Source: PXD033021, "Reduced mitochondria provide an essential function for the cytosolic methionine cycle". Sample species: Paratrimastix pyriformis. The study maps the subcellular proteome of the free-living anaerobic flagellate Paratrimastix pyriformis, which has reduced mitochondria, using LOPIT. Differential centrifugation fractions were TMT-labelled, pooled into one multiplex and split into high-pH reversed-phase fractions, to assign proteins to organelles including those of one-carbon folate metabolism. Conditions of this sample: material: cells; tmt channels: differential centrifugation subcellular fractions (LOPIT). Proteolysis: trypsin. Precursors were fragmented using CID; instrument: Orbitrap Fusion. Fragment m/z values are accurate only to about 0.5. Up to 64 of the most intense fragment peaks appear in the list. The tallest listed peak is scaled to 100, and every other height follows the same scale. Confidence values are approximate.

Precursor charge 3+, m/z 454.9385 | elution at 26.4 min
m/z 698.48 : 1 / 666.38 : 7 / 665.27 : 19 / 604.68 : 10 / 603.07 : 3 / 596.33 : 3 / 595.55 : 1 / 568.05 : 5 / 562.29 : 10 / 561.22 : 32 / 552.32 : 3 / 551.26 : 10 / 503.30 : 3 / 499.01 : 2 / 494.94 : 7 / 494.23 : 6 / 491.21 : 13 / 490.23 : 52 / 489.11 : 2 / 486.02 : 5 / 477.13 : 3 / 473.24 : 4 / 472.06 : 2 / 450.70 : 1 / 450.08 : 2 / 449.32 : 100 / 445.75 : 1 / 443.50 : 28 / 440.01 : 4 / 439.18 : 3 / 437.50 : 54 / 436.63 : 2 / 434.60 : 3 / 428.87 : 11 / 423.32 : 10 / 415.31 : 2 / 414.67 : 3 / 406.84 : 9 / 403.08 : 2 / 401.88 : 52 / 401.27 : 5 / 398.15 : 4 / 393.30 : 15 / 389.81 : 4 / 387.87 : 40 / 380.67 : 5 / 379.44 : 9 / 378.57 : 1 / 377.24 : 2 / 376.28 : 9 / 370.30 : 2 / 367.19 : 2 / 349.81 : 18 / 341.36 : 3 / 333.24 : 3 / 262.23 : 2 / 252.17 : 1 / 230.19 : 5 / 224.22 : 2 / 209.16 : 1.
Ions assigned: 333.24 b4²⁺, 349.81 y4²⁺, 376.28 y1, 377.24 y1 isotope, 401.88 b5²⁺, 406.84 y5²⁺, 437.50 b6²⁺, 473.24 y2-NH3, 490.23 y2, 491.21 y2 isotope, 494.23 b7²⁺, 551.26 b3, 552.32 b3 isotope, 561.22 y3, 562.29 y3 isotope, 665.27 b4, 666.38 b4 isotope
Peptide matches:
#1 (+229.16)-HAINHANK(+229.16) | 99%
Molecular formula: C54[13C]8H101N17[15N]2O15
Calculated monoisotopic mass: 1361.7934 Da
Mass error: +0.2 ppm
Backbone bonds with an ion: 5 of 7
Species: Paratrimastix pyriformis
Measured neutral mass: 1361.794 Da
Order not fixed by the main ion series: H1-I3